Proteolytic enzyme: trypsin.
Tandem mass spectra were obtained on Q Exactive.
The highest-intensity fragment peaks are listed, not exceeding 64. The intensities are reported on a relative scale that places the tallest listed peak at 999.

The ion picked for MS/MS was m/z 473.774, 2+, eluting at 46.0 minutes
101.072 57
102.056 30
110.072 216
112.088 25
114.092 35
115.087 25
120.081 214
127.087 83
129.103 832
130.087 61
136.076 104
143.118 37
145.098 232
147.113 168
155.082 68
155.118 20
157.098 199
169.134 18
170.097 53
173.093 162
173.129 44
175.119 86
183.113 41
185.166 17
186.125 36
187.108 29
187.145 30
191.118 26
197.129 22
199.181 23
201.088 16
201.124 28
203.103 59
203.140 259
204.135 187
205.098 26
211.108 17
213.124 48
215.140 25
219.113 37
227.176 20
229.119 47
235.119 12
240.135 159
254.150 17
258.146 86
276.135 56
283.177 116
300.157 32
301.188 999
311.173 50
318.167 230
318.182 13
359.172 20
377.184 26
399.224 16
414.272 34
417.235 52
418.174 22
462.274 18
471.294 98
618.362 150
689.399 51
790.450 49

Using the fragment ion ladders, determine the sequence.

At charge 2+, a precursor m/z of 473.774 gives a neutral mass of 945.533 Da.

The y series goes from the C-terminus, and its starting value is water plus a proton (19.018):
y1 147.113: +128.095 = K
y2 204.135: +57.022 = G
y3 301.188: +97.053 = P
y4 414.272: +113.084 = L/I
y5 471.294: +57.022 = G
y6 618.362: +147.068 = F
y7 689.399: +71.037 = A
y8 790.450: +101.051 = T
What is left from the last y ion to MH+: 156.09 = a gap (could be R, or G + V, in either order)

Reading the b ions from the N-terminus, with a proton (1.007) as the start:
b 157.098: +156.091 = a gap (could be R, or G + V, in either order)
b 258.146: +101.048 = T

Together the steps give [156.091 Da]TAFGLPGK, with each open stretch written as its mass. Read L as L or I.

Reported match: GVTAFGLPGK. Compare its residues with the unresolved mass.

Gap 156.091 -> GV (156.090)
Its calculated mass is 945.528 Da, and the precursor gives 945.533.

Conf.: 99%
Assigned peaks:
147.113: y1 +K
204.135: y2 +G
301.188: y3 +P
414.272: y4 +L
471.294: y5 +G
618.362: y6 +F
689.399: y7 +A
790.450: y8 +T
157.098: b2 +GV
258.146: b3 +T
130.087: y1-NH3
186.125: y2-H2O
187.108: y2-NH3
283.177: y3-H2O
240.135: b3-H2O
311.173: b4-H2O
129.103: a2
127.087: internal PG-CO
145.098: internal TA-CO
155.082: internal PG
173.093: internal TA
173.129: internal VT-CO
183.113: internal VT-H2O
191.118: internal AF-CO
201.124: internal VT
205.098: internal FG
219.113: internal AF
276.135: internal AFG
318.182: internal FGL
377.184: internal TAFG
120.081: Imm-F